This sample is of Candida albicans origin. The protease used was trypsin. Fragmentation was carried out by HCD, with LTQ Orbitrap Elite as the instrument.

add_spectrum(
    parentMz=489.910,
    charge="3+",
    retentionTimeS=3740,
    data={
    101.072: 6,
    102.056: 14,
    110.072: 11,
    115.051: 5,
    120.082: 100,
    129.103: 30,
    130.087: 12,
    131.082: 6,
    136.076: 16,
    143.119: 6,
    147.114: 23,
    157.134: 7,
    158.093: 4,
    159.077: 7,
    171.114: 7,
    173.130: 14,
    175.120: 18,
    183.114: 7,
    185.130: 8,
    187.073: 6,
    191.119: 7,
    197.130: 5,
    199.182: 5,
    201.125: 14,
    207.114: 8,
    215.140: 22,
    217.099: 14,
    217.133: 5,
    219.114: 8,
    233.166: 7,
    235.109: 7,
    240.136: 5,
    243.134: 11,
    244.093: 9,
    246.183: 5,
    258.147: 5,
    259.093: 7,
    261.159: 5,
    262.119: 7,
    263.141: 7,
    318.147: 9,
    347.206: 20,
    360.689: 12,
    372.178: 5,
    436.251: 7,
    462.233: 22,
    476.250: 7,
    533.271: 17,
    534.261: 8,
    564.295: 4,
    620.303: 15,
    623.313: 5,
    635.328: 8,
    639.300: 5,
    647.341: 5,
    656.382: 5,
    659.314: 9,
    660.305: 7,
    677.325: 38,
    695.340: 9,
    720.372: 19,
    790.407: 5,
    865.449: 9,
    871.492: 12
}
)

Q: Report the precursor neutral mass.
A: (m/z − 1.00728) × 3 = 1466.708 Da.

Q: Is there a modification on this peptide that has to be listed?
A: No modifications to list.

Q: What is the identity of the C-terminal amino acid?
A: Residue: arginine (R).

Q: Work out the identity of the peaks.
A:
175.120 y(1) +R
347.206 y(3) +TA
462.233 y(4) +D
533.271 y(5) +A
620.303 y(6) +S
677.325 y(7) +G
790.407 y(8) +L
235.109 b(2) +FS
158.093 y(1)-NH3
659.314 y(7)-H2O
217.099 b(2)-H2O
318.147 b(3)-H2O
660.305 b(7)-H2O
207.114 a(2)
115.051 internal GG
131.082 internal SA-CO
143.119 internal LG-CO
159.077 internal SA
171.114 internal LG
173.130 internal TV-CO
183.114 internal TV-H2O
187.073 internal GE
201.125 internal TV
215.140 internal EL-CO
240.136 internal TVG-H2O
243.134 internal EL
244.093 internal GGE
258.147 internal TVG
102.056 E immonium
120.082 F immonium

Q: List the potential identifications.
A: FSTVGGELGSADTAR
Conf.: very high

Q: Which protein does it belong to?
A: Peroxisomal catalase (CAT1, O13289), residues 91 to 105.